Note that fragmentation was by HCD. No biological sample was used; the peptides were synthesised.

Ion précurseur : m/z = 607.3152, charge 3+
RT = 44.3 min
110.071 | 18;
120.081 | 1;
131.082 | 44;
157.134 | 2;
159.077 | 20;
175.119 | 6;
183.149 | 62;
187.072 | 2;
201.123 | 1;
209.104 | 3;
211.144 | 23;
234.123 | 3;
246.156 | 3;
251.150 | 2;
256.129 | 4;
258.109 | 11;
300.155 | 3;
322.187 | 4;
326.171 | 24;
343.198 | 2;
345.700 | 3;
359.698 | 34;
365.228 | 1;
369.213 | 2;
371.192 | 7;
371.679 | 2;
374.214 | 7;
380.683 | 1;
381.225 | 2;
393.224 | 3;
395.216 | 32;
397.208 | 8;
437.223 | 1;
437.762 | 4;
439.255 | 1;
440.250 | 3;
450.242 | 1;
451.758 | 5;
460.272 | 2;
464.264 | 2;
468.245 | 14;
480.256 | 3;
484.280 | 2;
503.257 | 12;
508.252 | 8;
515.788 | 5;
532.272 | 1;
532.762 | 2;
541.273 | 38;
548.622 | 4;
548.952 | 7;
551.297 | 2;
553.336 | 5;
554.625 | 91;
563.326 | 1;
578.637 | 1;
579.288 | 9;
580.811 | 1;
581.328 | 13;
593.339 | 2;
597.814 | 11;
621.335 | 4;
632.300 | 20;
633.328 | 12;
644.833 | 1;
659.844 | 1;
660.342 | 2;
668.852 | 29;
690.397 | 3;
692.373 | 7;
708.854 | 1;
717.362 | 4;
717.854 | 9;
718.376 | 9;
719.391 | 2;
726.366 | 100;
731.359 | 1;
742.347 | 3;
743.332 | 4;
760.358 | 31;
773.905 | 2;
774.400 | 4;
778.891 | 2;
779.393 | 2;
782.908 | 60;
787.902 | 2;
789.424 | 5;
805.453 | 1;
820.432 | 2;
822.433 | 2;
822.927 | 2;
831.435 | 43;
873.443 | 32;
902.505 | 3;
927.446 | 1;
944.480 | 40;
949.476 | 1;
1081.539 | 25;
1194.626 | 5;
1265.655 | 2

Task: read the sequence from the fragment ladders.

The precursor is at m/z 607.3152, its charge is 3+, and its neutral mass is 1818.924 Da.

y ladder, starting at 19.018 for water plus a proton, read from the C-terminus:
y1 175.119: +156.101 = R
y2 246.156: +71.037 = A
y3 374.214: +128.058 = Q
y4 503.257: +129.043 = E
y5 632.300: +129.043 = E
y6 760.358: +128.058 = Q
y7 873.443: +113.085 = L/I
y8 944.480: +71.037 = A
y9 1081.539: +137.059 = H
y10 1194.626: +113.087 = L/I
y11 1265.655: +71.029 = A
From the end of the y ladder to the whole peptide (MH+): 554.28 = an open gap

b ladder (N-terminus first), start = proton (1.007):
b2 159.077: +158.070 = a gap (could be A + S, or G + T, in either order)
b3 256.129: +97.052 = P
b4 369.213: +113.084 = L/I

Joining the ladders at b 369.213 and y 1265.655: 186.07 = a gap (could be W, or A + D, or E + G, in either order)

These steps get as far as {158.070}PL{186.07}ALHALQEEQAR, leaving the gaps open. L stands for leucine or isoleucine, which have the same mass.

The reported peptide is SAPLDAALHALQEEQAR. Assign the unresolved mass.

Gap 158.070 -> SA (158.069)
Gap 186.07 -> DA (186.064)
Its calculated mass is 1818.922 Da, and the precursor gives 1818.924.

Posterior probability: 0.99
Fragment ions:
- 110.071: Imm-H
- 131.082: a2
- 159.077: b2
- 175.119: y1
- 183.149: int PL-CO
- 187.072: int DA
- 209.104: int HA
- 211.144: int PL
- 246.156: y2
- 251.150: int LH
- 256.129: b3
- 258.109: int QE
- 300.155: int LDA
- 322.187: int ALH
- 326.171: int PLD
- 369.213: b4
- 371.192: int LQE
- 371.679: y6-H2O++
- 374.214: y3
- 380.683: y6++
- 393.224: int AALH
- 397.208: int APLD
- 437.223: y7++
- 468.245: int PLDAA
- 503.257: y4
- 532.272: y9-H2O++
- 532.762: y9-NH3++
- 541.273: y9++
- 554.625: y15+++
- 581.328: int PLDAAL
- 597.814: y10++
- 632.300: y5
- 633.328: y11++
- 659.844: y12-H2O++
- 660.342: y12-NH3++
- 668.852: y12++
- 717.362: y13-H2O++
- 717.854: y13-NH3++
- 726.366: y13++
- 742.347: y6-H2O
- 743.332: y6-NH3
- 760.358: y6
- 773.905: y14-H2O++
- 774.400: y14-NH3++
- 778.891: b15-H2O++
- 779.393: b15-H2O++ 13C
- 782.908: y14++
- 787.902: b15++
- 822.433: y15-H2O++
- 822.927: y15-NH3++
- 831.435: y15++
- 873.443: y7
- 927.446: y8-NH3
- 944.480: y8
- 1081.539: y9
- 1194.626: y10
- 1265.655: y11